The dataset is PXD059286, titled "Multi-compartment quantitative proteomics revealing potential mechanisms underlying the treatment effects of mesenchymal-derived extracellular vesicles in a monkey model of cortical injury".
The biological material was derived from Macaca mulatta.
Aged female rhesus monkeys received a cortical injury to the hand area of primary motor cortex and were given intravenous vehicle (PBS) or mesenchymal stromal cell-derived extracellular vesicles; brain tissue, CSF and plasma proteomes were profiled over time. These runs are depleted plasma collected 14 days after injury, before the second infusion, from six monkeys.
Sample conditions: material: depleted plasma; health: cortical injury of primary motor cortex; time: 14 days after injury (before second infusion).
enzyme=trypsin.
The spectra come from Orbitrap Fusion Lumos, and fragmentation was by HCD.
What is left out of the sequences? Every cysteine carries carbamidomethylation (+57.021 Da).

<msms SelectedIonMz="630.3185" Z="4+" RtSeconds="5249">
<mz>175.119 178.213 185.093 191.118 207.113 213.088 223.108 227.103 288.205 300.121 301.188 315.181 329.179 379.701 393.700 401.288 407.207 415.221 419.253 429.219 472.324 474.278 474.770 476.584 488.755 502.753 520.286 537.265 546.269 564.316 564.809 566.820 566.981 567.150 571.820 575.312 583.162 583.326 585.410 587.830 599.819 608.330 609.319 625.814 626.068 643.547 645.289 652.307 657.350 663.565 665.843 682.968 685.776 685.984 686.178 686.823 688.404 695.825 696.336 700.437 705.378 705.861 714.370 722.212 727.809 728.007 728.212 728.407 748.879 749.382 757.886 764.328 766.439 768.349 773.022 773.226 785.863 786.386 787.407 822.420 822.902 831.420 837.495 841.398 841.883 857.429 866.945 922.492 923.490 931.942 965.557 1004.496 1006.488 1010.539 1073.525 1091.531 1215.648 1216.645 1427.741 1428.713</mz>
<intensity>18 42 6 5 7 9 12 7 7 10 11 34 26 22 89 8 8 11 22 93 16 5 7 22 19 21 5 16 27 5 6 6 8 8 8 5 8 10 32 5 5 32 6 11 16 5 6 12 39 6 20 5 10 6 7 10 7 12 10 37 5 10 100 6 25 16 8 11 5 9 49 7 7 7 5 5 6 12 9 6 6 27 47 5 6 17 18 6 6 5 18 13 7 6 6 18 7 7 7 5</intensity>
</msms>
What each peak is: 175.119 (y1); 185.093 (internal SP); 213.088 (internal PD); 223.108 (a2); 288.205 (y2); 300.121 (internal SPD); 329.179 (b5++); 393.700 (b6++); 401.288 (y3); 407.207 (b3); 419.253 (y7++); 429.219 (b7++); 472.324 (y4); 474.278 (y8-H2O++); 474.770 (y8-NH3++); 476.584 (y12+++); 502.753 (b8++); 520.286 (b4); 537.265 (b9-H2O++); 546.269 (b9++); 564.809 (y9++); 585.410 (y5); 599.819 (y10-NH3++); 608.330 (y10++); 625.814 (p-H2O++++); 626.068 (p-NH3++++); 645.289 (b16+++); 652.307 (b11++); 657.350 (b5); 665.843 (y11++); 686.823 (b12-H2O++); 695.825 (b12++); 700.437 (y6); 705.861 (y12-NH3++); 714.370 (y12++); 748.879 (y13-H2O++); 749.382 (y13-H2O++ iso1); 757.886 (y13++); 768.349 (b13-H2O++); 786.386 (b6); 822.420 (y14-H2O++); 822.902 (y14-NH3++); 831.420 (y14++); 837.495 (y7); 857.429 (b7); 866.945 (y15++); 965.557 (y8); 1004.496 (b8); 1073.525 (b9-H2O); 1091.531 (b9); 1215.648 (y10); 1216.645 (y10 iso1); 1427.741 (y12)
Peptide call: SYRLHEAFSPDSYQHDLALLR
Confidence in the match: very strong, 99%
Modifications: none; Molecular formula: C113H168N32O34; Precursor mass error: +1.9 ppm; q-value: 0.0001; Observed mass: 2517.245 Da; Order not fixed by the main ion series: S1-R3